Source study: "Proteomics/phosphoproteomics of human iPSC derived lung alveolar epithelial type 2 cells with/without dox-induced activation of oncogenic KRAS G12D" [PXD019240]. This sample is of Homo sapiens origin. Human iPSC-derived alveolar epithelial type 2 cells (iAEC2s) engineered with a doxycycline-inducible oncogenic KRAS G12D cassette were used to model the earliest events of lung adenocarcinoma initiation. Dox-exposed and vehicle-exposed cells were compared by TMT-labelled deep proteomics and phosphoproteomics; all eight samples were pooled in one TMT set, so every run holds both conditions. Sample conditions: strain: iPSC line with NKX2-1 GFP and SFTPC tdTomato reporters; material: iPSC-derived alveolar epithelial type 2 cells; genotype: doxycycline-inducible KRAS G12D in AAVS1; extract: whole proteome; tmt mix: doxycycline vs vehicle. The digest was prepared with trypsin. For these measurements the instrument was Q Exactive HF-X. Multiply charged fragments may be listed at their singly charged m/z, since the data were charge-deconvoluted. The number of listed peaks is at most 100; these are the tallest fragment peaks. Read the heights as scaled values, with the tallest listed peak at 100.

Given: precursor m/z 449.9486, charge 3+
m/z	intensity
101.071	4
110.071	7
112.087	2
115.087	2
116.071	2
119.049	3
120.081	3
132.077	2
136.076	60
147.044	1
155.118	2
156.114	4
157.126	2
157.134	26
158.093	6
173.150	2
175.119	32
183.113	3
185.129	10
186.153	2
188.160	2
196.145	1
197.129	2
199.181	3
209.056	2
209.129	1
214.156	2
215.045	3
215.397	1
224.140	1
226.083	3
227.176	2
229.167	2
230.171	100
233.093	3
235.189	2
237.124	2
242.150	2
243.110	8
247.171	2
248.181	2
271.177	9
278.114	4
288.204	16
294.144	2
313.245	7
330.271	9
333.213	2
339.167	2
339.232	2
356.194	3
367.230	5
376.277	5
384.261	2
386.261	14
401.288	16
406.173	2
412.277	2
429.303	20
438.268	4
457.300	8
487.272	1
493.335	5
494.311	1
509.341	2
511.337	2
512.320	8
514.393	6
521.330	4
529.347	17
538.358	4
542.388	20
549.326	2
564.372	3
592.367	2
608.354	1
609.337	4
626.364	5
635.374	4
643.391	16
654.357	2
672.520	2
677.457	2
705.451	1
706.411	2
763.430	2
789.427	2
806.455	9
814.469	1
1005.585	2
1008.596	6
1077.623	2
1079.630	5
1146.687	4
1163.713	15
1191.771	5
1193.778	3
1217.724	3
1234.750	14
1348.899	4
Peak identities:
230.171: whole tag
136.076: immonium Y
175.119: y1
157.134: a2
429.303: int(AK[TMT6plex])
542.388: b3
529.347: y4
643.391: y5
401.288: y3
288.204: y2
1163.713: y7
1234.750: y8
185.129: b2
806.455: y6
271.177: y2-NH3
512.320: y4-NH3
243.110: int(NQ)
158.093: y1-NH3
514.393: a3
626.364: y5-NH3
493.335: int(K[TMT6plex]Y-CO)
278.114: int(YN)
1146.687: y7-NH3
635.374: int(K[TMT6plex]YN)
101.071: immonium Q
521.330: int(K[TMT6plex]Y)
199.181: int(LL-CO)
356.194: int(NQL)
1217.724: y8-NH3
592.367: int(AK[TMT6plex]Y)
789.427: y6-NH3
112.087: immonium R-NH3
706.411: int(AK[TMT6plex]YN)
214.156: int(QL-CO)
406.173: int(YNQ)
242.150: int(QL)
763.430: int(K[TMT6plex]YNQ)
511.337: y4-H2O
384.261: y3-NH3
227.176: int(LL)
677.457: a4
705.451: b4
Sequence: LAK[TMT6plex]YNQLLR (0.99)
Modified residues: a TMT 6/10/11-plex tag on K3
Chemical formula: C59[13C]4H107N16[15N]O15
Theoretical neutral mass: 1346.8237 Da
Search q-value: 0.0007
Source protein: Alpha-enolase (ENO1, P06733)
Position in protein: 404-412
Order not shown by the fragments: none